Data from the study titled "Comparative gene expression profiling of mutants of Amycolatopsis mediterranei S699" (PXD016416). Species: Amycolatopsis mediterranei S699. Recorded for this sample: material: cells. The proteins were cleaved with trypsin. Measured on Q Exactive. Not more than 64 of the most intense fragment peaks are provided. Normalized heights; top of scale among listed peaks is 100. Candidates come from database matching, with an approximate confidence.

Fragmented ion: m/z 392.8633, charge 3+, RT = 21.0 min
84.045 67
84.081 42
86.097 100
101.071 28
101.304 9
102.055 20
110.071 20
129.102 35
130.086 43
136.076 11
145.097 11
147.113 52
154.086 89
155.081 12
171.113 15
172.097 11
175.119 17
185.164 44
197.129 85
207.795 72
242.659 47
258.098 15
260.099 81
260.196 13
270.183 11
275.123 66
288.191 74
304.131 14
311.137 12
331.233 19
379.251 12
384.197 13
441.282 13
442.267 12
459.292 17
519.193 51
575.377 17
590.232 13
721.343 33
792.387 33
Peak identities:
m/z 147.113: y1
m/z 260.196: y2
m/z 331.233: y3
m/z 459.292: y4
m/z 275.123: b2
m/z 519.193: b4
m/z 260.099: b4++
m/z 590.232: b5
m/z 129.102: y1-H2O
m/z 130.086: y1-NH3
m/z 441.282: y4-H2O
m/z 442.267: y4-NH3
m/z 84.045: imm(E-H2O)
m/z 84.081: imm(K-NH3)
m/z 86.097: imm(L/I)
m/z 101.071: imm(Q)
m/z 102.055: imm(E)
m/z 110.071: imm(H)
Candidate peptides:
1. HHEDAQQALK, 99%
PTMs: none
Formula: C49H77N17O17
Calculated mass: 1175.5683 Da
Cleavages seen: 7 of 9
From protein: Fused isobutyryl-CoA mutase (icmF, A0A9R0NUS2)
Position in protein: 1025-1034
Residues the ladder does not order: E3-D4